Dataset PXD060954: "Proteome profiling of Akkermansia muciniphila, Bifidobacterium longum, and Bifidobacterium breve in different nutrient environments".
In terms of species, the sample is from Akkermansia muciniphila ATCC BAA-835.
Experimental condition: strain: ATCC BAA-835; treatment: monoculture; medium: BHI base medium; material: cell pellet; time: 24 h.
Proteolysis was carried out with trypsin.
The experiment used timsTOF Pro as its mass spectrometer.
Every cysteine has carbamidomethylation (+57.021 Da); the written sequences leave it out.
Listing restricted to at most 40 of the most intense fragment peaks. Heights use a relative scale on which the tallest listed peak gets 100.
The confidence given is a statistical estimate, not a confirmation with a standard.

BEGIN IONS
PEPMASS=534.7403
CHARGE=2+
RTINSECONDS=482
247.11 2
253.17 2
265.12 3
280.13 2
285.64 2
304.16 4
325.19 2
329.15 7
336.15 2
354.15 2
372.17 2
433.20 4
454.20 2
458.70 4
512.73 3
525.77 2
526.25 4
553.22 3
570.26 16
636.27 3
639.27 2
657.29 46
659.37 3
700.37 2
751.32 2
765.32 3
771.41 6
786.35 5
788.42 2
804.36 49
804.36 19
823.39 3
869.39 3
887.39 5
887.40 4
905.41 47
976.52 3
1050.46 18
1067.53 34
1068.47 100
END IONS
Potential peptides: {"YTFSHEER": "99%"}
Calculated mass: 1067.4672 Da | Intensity explained: 64% | Backbone bonds with an ion: 6 of 7 | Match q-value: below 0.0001 | Neutral mass: 1067.466 Da | Residues the ladder does not order: E7-R8
Identified fragments:
- 247.11: b2-H2O
- 265.12: b2
- 285.64: y4²⁺
- 304.16: y2
- 329.15: y5²⁺
- 336.15: TFS internal
- 372.17: FSH internal
- 433.20: y3
- 570.26: y4
- 636.27: b5
- 639.27: y5-H2O
- 657.29: y5
- 765.32: b6
- 786.35: y6-H2O
- 804.36: y6
- 887.40: y7-H2O
- 905.41: y7
- 1068.47: parent